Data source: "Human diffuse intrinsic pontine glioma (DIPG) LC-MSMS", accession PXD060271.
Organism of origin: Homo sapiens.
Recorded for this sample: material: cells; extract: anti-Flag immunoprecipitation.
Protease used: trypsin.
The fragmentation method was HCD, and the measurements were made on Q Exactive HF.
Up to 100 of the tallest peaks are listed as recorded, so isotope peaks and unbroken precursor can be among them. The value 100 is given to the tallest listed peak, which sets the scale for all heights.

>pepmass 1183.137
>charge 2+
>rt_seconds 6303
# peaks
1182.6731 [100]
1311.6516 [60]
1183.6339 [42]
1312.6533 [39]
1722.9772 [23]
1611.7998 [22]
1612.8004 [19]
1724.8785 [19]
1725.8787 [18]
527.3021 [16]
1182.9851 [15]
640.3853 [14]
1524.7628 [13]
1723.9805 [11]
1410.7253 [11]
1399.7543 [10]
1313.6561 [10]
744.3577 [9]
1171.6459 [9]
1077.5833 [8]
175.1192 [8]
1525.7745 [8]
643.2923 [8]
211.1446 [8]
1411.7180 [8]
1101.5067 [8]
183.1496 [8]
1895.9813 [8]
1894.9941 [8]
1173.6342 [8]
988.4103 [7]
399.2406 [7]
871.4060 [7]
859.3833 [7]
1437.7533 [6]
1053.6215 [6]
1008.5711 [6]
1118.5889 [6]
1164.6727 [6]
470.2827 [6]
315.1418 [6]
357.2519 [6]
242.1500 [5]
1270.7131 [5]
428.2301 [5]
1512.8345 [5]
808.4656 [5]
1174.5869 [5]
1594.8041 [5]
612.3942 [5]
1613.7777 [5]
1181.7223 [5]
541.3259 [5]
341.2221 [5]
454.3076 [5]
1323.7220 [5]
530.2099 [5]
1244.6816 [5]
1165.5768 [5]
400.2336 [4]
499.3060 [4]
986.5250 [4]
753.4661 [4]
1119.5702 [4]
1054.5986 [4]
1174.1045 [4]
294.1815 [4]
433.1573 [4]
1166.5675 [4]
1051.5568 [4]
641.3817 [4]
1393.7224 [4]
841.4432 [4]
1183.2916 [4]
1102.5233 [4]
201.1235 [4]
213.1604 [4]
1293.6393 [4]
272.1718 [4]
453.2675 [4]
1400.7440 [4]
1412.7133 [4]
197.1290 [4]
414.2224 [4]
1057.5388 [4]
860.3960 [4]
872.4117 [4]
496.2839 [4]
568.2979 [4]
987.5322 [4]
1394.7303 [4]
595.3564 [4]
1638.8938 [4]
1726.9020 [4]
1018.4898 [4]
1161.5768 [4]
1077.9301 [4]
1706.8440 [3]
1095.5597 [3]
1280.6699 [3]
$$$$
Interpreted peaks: -
Plausible peptides: unassigned
Measured neutral mass: 2364.259 Da